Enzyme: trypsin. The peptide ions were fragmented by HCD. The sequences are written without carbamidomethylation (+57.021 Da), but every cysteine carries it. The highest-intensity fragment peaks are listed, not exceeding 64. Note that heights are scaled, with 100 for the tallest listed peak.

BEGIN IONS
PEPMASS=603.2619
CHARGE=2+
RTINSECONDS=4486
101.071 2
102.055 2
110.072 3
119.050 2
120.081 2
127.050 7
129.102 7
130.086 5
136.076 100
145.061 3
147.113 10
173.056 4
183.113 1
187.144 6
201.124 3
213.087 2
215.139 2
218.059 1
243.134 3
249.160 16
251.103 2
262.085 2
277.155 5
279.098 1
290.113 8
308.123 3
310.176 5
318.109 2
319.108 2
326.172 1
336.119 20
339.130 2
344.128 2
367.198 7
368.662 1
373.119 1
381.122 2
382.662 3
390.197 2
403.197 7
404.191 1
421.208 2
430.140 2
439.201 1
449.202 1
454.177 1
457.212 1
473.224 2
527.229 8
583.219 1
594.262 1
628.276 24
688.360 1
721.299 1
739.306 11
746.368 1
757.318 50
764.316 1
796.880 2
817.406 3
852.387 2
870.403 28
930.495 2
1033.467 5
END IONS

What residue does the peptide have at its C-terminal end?
Lysine, K.

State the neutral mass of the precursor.
Take the m/z, subtract 1.00728, multiply what remains by 2, and you get 1204.509 Da.

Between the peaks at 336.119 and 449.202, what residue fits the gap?
The gap equals 113.083 and corresponds to leucine or isoleucine (L/I), which has a residue mass of 113.084.

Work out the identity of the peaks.
m/z 147.11: y1
m/z 310.18: y2
m/z 367.20: y3
m/z 527.23: y4
m/z 628.28: y5
m/z 757.32: y6
m/z 870.40: y7
m/z 1033.47: y8
m/z 173.06: b2
m/z 336.12: b3
m/z 449.20: b4
m/z 129.10: y1-H2O
m/z 130.09: y1-NH3
m/z 739.31: y6-H2O
m/z 852.39: y7-H2O
m/z 318.11: b3-H2O
m/z 145.06: a2
m/z 308.12: a3
m/z 421.21: a4
m/z 594.26: p-H2O++
m/z 215.14: internal LE-CO
m/z 218.06: internal CG
m/z 243.13: internal LE
m/z 249.16: internal YL-CO
m/z 251.10: internal DY-CO
m/z 262.09: internal TC
m/z 277.16: internal YL
m/z 279.10: internal DY
m/z 319.11: internal TCG
m/z 381.12: internal CGY
m/z 102.06: E immonium
m/z 136.08: Y immonium

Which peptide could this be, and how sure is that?
GDYLETCGYK (99%)

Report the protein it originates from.
Lysine-rich coiled-coil protein 1 (KRCC1, Q9NPI7), residues 38 to 47.

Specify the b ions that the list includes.
b2, b3 and b4.

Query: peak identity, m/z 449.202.
The peak at m/z 449.202 comes from b4, that is, the first 4 residues (GDYL), charge 1+.